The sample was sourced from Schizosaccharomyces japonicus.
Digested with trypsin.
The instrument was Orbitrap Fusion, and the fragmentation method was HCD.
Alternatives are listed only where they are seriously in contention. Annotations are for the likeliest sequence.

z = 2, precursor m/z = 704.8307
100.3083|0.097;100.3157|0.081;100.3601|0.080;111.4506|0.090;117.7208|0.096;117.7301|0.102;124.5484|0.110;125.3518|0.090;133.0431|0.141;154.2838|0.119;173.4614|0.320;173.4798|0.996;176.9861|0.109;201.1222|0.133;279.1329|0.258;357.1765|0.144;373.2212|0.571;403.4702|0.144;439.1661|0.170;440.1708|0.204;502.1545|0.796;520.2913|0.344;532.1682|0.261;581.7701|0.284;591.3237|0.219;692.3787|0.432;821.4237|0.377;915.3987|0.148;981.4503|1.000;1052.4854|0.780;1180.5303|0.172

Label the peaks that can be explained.
133.04 (C(cam) immonium), 201.12 (a2), 357.18 (b3), 373.22 (y3), 520.29 (y4), 581.77 (y10-H2O++), 591.32 (y5), 692.38 (y6), 821.42 (y7), 981.45 (y8), 1052.49 (y9), 1180.53 (y10)

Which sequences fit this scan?
VEQAC[Carbamidomethyl]ETAFPTR (very high)

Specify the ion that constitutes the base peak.
Ion: y8. m/z: 981.4503. Corresponds to the last 8 residues (CETAFPTR), charge 1+.